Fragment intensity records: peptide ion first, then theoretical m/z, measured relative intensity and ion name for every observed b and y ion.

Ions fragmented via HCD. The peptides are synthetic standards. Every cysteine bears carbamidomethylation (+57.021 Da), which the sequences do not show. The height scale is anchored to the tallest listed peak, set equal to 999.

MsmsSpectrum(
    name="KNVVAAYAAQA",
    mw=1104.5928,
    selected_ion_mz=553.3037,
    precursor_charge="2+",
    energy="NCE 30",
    mz=np.array([817.4567,746.4196,409.2320,888.4938,583.3562,218.1135,373.7134,512.3191,289.1506,441.2820,444.7505,342.2136,360.1878,523.2511,243.1452]),
    y=np.array([999,839,579,569,529,470,280,170,150,150,110,90,50,50,30]),
    ion=["b8","b7","b8^2","b9","b6","y2","b7^2","b5","y3","b4","b9^2","b3","y4","y5","b2"]
)

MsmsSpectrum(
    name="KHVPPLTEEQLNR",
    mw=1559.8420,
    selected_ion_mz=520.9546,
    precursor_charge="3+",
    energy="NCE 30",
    mz=np.array([598.8171,365.2296,659.3471,530.3045,402.2459,788.3897,889.4374,280.1712,289.1619,672.4191,336.7132,387.2371,462.2823,266.1612,175.1190,550.2908,451.7584,231.6448,773.4669,516.2797,445.2223,902.5094,580.3090,1002.5214,1099.5742,330.1772,559.3351,265.6559,636.8510,1031.5520,394.6985]),
    y=np.array([999,869,799,639,529,529,480,350,340,290,210,170,160,150,140,140,120,110,110,90,80,80,60,60,40,30,30,20,20,20,10]),
    ion=["y10^2","b3","y5","y4","y3","y6","y7","b5^2","y2","b6","b6^2","b7^2","b4","b2","y1","y9^2","b8^2","b4^2","b7","b9^2","y7^2","b8","b10^2","y8","y9","y5^2","b5","y4^2","b11^2","b9","y6^2"]
)

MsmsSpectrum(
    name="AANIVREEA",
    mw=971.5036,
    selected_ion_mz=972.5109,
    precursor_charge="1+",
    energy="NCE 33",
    mz=np.array([901.4738,257.1244,370.2085,883.4632,625.3780,469.2769,504.2412,754.4206,603.3097,716.3937,348.1401]),
    y=np.array([999,629,569,420,320,170,150,120,90,60,50]),
    ion=["y8","b3","b4","b8","b6","b5","y4","b7","y5","y6","y3"]
)

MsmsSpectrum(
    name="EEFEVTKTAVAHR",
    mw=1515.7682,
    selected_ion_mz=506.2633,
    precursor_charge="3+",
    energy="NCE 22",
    mz=np.array([629.8488,491.7932,442.2591,556.3146,383.2150,482.2834,259.0925,553.3205,241.6453,312.1779,391.7352,654.3682,694.3701,327.6877,175.1190,192.1111,277.1639,406.1609,482.7347,156.5926]),
    y=np.array([999,619,539,529,410,350,200,140,130,100,100,100,60,50,40,40,40,30,30,20]),
    ion=["y11^2","y9^2","y8^2","y10^2","y3","y4","b2","y5","y4^2","y2","y7^2","y6","y12^2","y6^2","y1","y3^2","y5^2","b3","b8^2","y2^2"]
)

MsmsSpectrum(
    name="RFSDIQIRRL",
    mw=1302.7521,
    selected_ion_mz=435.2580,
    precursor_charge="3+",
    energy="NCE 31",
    mz=np.array([506.2358,399.7690,343.2270,574.3328,619.3198,500.7986,391.2088,288.2030,304.1768,508.7854,747.3784]),
    y=np.array([999,767,392,178,125,89,54,36,36,36,36]),
    ion=["b4","y6^2","y5^2","y9^2","b5","y8^2","b3","y2","b2","b8^2","b6"]
)

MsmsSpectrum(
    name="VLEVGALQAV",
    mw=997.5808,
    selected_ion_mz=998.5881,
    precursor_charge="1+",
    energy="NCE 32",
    mz=np.array([569.3293,342.2024,213.1598,682.4134,317.1819,498.2922,810.4720,881.5091,118.0863,657.3930,558.3246,430.2660]),
    y=np.array([999,839,380,370,180,150,130,120,100,90,80,70]),
    ion=["b6","b3","b2","b7","y3","b5","b8","b9","y1","y7","y6","y4"]
)

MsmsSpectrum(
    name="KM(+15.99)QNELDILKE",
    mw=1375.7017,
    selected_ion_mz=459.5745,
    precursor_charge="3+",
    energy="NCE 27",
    mz=np.array([617.3505,647.2817,389.2395,276.1554,148.0604,324.1445,518.2391,502.3235,730.4345,875.3928,404.1962,251.6654,760.3658,259.6232,365.7209,438.2000]),
    y=np.array([999,925,485,455,353,323,250,235,191,118,59,44,44,29,29,29]),
    ion=["y5","b5","y3","y2","y1","b5^2","b4","y4","y6","b7","b3","y4^2","b6","b4^2","y6^2","b7^2"]
)

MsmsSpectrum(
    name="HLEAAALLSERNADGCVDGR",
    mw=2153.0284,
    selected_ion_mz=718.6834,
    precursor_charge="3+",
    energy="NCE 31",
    mz=np.array([952.4500,251.1503,232.1404,1008.9920,663.2879,887.9286,852.4101,816.8915,380.1928,746.3812,961.9549,560.2516,781.3730,347.1674,451.2299,522.2671,706.3882,963.3949,593.3042,668.2889,724.8310,778.3148,175.1190]),
    y=np.array([999,599,509,470,280,280,120,100,80,70,70,50,50,40,40,40,40,40,30,30,30,30,10]),
    ion=["y18^2","b2","y2","y19^2","y6","y17^2","y16^2","y15^2","b3","b14^2","b18^2","y10^2","y14^2","y3","b4","b5","b7","y9","b6","y12^2","y13^2","y7","y1"]
)

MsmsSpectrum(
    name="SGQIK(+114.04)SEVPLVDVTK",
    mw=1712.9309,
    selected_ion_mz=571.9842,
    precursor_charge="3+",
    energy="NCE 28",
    mz=np.array([771.4611,386.2342,844.4159,943.4843,561.3243,273.1194,674.4083,628.3413,664.8746,870.5295,462.2558,347.2289,422.7116,435.7684,721.4167,145.0608,147.1128,248.1605,472.2458,715.3734,1086.6041,520.7722]),
    y=np.array([999,789,230,170,150,140,120,90,50,50,40,30,30,30,30,20,20,20,20,20,20,10]),
    ion=["y7","y7^2","b7","b8","y5","b3","y6","b5","y11^2","y8","y4","y3","b7^2","y8^2","y12^2","b2","y1","y2","b8^2","b6","y10","b9^2"]
)

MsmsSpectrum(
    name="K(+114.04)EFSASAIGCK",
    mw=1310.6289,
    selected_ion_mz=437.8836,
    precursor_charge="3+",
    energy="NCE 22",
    mz=np.array([364.1649,477.2490,548.2861,677.3253,635.3181,835.3945,764.3574,606.2882,239.1281,318.1627,519.2562,706.3552,274.6467,382.6823,147.1128,372.1878,307.1435,793.3873,353.6812,418.2009,303.6477,339.1663,397.1973,470.7315]),
    y=np.array([999,959,480,470,430,420,230,200,190,140,100,90,70,70,60,60,50,40,30,30,20,20,10,10]),
    ion=["y3","y4","y5","b5","y6","b7","b6","b4","y4^2","y6^2","b3","y7","y5^2","b6^2","y1","b2","y2","y8","y7^2","b7^2","b4^2","b5^2","y8^2","y9^2"]
)